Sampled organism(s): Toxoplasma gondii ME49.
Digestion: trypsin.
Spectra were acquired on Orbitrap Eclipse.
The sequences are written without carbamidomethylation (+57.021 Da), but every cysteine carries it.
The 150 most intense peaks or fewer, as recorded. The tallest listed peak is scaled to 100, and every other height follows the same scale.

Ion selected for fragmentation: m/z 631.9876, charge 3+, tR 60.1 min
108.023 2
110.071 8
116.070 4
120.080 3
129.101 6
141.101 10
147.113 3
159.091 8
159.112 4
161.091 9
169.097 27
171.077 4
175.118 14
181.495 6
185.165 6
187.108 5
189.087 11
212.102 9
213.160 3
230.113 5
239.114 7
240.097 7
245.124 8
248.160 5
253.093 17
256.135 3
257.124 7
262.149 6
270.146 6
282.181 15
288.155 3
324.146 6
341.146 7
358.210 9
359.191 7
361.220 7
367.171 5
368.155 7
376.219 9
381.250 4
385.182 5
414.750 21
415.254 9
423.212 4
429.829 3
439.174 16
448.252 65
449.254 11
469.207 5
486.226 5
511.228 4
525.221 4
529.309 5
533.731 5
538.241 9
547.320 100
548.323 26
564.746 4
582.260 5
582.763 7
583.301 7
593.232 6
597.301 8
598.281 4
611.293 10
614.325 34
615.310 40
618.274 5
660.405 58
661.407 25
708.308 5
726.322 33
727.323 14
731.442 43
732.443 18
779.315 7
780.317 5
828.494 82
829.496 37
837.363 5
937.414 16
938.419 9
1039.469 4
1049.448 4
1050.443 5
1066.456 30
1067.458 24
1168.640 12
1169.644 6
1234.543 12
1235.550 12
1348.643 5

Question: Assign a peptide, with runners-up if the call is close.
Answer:
#1 TSVWHDPNEPAIVSVSR (near certain)

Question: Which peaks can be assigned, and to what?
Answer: 110.071 is immonium H; 141.101 is int PA-CO; 159.091 is immonium W; 159.112 is int SV-CO; 161.091 is a2; 169.097 is int PA; 171.077 is b2-H2O; 175.118 is y1; 185.165 is int IV-CO; 187.108 is int SV; 189.087 is b2; 212.102 is int PN; 213.160 is int IV; 245.124 is y2-NH3; 253.093 is int HD; 262.149 is y2; 270.146 is b3-H2O; 282.181 is int PAI; 288.155 is b3; 324.146 is int WH; 341.146 is int PNE; 361.220 is y3; 381.250 is int PAIV; 414.750 is y8 2+; 415.254 is y8 2+ isotope; 423.212 is int VWH; 439.174 is int WHD; 448.252 is y4; 449.254 is y4 isotope; 469.207 is b8 2+; 525.221 is b9-NH3 2+; 529.309 is y5-H2O; 533.731 is b9 2+; 538.241 is int VWHD; 547.320 is y5; 548.323 is y5 isotope; 582.260 is b10 2+; 582.763 is b10 2+ isotope; 583.301 is a5; 611.293 is b5; 660.405 is y6; 661.407 is y6 isotope; 708.308 is b6-H2O; 726.322 is b6; 727.323 is b6 isotope; 731.442 is y7; 732.443 is y7 isotope; 828.494 is y8; 829.496 is y8 isotope; 937.414 is b8; 938.419 is b8 isotope; 1066.456 is b9; 1067.458 is b9 isotope; 1168.640 is y11; 1169.644 is y11 isotope; 1234.543 is b11; 1235.550 is b11 isotope